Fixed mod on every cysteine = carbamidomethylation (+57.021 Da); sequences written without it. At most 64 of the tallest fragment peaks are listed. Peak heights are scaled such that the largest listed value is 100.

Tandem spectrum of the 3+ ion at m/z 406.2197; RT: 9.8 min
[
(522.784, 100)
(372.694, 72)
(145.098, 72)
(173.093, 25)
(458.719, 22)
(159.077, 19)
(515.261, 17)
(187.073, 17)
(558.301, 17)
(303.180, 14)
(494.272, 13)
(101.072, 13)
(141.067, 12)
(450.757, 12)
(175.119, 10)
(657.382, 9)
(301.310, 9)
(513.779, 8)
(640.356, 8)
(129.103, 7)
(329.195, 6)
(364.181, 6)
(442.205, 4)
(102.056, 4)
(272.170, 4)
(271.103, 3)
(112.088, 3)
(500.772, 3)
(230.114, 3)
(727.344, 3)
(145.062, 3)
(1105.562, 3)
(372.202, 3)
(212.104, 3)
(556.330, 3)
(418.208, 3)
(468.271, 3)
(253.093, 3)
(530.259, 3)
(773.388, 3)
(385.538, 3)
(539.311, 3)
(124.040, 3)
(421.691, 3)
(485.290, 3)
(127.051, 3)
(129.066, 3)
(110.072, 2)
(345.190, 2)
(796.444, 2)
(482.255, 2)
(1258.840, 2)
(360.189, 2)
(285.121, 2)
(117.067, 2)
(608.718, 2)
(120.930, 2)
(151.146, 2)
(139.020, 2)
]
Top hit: TAGSSGVTAGRPR
Est. probability: 0.99
Elemental formula: C48H85N19O18
Precursor mass error: +4.3 ppm
Matched intensity: 56%
Species: Homo sapiens
Measured neutral mass: 1215.637 Da
Residues whose order the peaks leave open: S5-V7, G10-R11
Ions assigned: 175.119: y1, 272.170: y2, 485.290: y4, 556.330: y5, 657.382: y6, 329.195: y6 2+, 450.757: y9 2+, 494.272: y10 2+, 522.784: y11 2+, 558.301: y12 2+, 173.093: b2, 230.114: b3, 468.271: y4-NH3, 539.311: y5-NH3, 640.356: y6-NH3, 796.444: y8-NH3, 513.779: y11-H2O 2+, 212.104: b3-H2O, 145.098: a2, 101.072: internal-AG-CO, 117.067: internal-GS-CO, 127.051: internal-GS-H2O, 129.066: internal-AG, 145.062: internal-GS, 112.088: R-NH3 immonium

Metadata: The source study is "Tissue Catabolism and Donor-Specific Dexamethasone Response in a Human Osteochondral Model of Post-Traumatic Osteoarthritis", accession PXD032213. Source species: Homo sapiens. The sample: material: explant culture medium; clinical group: normal (Collins grade 0-1); treatment: mechanical injury + TNF-alpha/IL-6/sIL-6R; dose: 60% strain impact; 25 ng/mL TNF-alpha + 50 ng/mL IL-6 + 250 ng/mL sIL-6R; time: pooled medium days 3-21; medium: low-glucose phenol red-free DMEM. The digestion used trypsin. The measurements used Q Exactive HF-X as the mass spectrometer and HCD for fragmentation.